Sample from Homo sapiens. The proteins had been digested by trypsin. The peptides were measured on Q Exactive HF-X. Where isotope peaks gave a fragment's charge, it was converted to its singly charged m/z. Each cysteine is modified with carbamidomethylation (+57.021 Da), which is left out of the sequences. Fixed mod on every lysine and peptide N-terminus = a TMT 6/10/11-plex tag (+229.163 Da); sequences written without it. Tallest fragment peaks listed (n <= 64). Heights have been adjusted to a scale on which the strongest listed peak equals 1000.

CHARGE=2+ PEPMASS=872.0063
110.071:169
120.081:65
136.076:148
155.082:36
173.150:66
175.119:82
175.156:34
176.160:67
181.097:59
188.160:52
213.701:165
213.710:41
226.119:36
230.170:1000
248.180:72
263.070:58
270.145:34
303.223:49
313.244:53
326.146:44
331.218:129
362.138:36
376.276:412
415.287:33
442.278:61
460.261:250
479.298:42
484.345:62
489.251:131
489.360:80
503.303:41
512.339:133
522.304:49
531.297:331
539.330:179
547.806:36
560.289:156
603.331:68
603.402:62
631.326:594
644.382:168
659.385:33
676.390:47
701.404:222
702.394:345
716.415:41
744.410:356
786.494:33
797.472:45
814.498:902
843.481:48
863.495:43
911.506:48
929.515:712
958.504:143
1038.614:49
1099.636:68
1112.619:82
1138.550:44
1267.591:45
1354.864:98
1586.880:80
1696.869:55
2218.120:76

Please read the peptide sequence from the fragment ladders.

With m/z 872.0063 and charge 2+, the precursor has a neutral mass of 1741.998 Da.

Take water plus a proton (19.018) as the start and read the y series from the C-terminus:
y1 376.276: +357.258 = K(+229.16)
y2 489.360: +113.084 = L/I
y3 603.402: +114.042 = N
y? 1099.636: +496.234 = an unresolved gap
Step from the final y ion to the whole peptide (MH+): 643.37 = an unresolved gap

b ladder (N-terminus first), start = proton (1.007):
b1 331.218: +330.211 = T with the terminal +229.16
b2 460.261: +129.043 = E
b3 531.297: +71.036 = A
b4 644.382: +113.085 = L/I
b5 701.404: +57.022 = G
b7 929.515: +228.111 = tentatively D + L/I, or E + V, or M + P, order unknown

The complement of y 603.402 lies 211.10 from b 929.515: tentatively N + P, order unknown

The steps fix TEALG{228.111}{211.10}NLK, where a mass stands for residues that they leave open. Any L could be I.

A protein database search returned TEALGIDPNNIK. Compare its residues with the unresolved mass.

228.111 = ID (calculated 228.111)
211.10 = PN (calculated 211.096)
The whole peptide comes to 1741.998 Da, against 1741.998 measured.

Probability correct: 98%
Fragment matches: y1 (376.28), y2 (489.36), y3 (603.40), y8 (1099.64), b1 (331.22), b2 (460.26), b3 (531.30), b4 (644.38), b5 (701.40), b7 (929.52), y5-NH3 (797.47), b7-H2O (911.51), a1 (303.22), a3 (503.30), parent-NH3++ (863.50), int(PNN) (326.15), tag ion (230.17)